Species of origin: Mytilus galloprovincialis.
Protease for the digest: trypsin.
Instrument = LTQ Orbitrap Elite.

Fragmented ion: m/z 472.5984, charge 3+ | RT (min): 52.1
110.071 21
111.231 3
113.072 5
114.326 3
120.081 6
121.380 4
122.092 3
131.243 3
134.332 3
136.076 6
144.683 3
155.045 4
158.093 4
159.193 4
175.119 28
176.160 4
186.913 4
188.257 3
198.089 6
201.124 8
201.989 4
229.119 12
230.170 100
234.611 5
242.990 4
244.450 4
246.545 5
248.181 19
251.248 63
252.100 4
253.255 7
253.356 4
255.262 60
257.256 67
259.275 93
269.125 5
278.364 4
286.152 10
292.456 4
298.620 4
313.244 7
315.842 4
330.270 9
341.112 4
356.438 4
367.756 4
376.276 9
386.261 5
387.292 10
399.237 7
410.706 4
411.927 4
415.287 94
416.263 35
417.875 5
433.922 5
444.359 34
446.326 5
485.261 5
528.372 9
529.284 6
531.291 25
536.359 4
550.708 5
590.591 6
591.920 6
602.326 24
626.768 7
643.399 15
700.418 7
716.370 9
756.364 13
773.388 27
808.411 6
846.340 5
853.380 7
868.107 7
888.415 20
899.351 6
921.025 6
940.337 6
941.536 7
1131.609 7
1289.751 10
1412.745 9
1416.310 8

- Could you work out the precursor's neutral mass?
  Taking the proton mass 1.00728 off the m/z and then multiplying by 3 gives 1414.773 Da.

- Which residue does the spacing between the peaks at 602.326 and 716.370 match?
  Observed 114.044, residue mass 114.043, matched to asparagine (N).

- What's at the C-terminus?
  That is arginine (R).

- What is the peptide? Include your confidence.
  GK[+229.1629]LDGNADLQR
Conf.: 99%
Lower-ranked matches: none

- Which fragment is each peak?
  - 158.09: y1-17
- 175.12: y1
- 230.17: cleaved tag
- 286.15: y2-17
- 387.29: a2
- 399.24: y3-17
- 415.29: b2
- 416.26: y3
- 528.37: b3
- 531.29: y4
- 602.33: y5
- 643.40: b4
- 700.42: b5
- 716.37: y6
- 756.36: y7-17
- 773.39: y7
- 888.42: y8